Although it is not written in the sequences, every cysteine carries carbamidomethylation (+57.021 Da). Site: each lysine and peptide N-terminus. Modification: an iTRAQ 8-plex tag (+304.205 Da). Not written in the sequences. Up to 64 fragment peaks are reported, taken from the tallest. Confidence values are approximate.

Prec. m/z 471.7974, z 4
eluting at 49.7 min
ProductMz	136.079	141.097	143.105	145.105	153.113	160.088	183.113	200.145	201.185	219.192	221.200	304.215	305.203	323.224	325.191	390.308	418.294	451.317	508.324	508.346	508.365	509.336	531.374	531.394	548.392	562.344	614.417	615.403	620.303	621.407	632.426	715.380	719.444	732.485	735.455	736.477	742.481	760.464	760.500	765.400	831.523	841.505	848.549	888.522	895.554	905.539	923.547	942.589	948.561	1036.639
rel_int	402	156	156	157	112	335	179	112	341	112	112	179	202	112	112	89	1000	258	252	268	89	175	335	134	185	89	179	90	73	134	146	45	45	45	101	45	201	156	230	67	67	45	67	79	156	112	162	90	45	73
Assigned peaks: 390.308 (a1), 418.294 (b1), 451.317 (y1), 508.346 (y2), 531.374 (b2), 614.417 (b3-H2O), 632.426 (b3), 732.485 (a4), 735.455 (y4), 742.481 (b4-H2O), 760.500 (b4), 831.523 (y5-NH3), 848.549 (y5), 895.554 (a5), 905.539 (b5-H2O), 923.547 (b5), 942.589 (parent 2+), 1036.639 (b6)
Sequence: LLTQYILNLGK
Confidence: 99%
Alternative assignments: none
Formula: C74[13C]14H150N20[15N]2O22; Theoretical neutral mass: 1883.1705 Da; Cleavages seen: 9 of 10; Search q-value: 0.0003; Source protein: AP-3 complex subunit beta-1 (Ap3b1, Q9Z1T1); Observed mass: 1883.160 Da; Stretches of unproven order: N8-L9

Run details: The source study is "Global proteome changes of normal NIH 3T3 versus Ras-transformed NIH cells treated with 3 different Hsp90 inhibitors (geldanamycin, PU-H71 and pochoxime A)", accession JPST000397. This one is from Mus musculus. The sample: material: cultured fibroblast cells; time: 24 h treatment; medium: DMEM with 10% fetal bovine serum; mixed in run: normal NIH-3T3 and Ras-transformed NIH-3T3 cells treated with vehicle (DMSO), geldanamycin, PU-H71 or pochoxime A. The sample was digested using trypsin. MS instrument: TripleTOF 5600.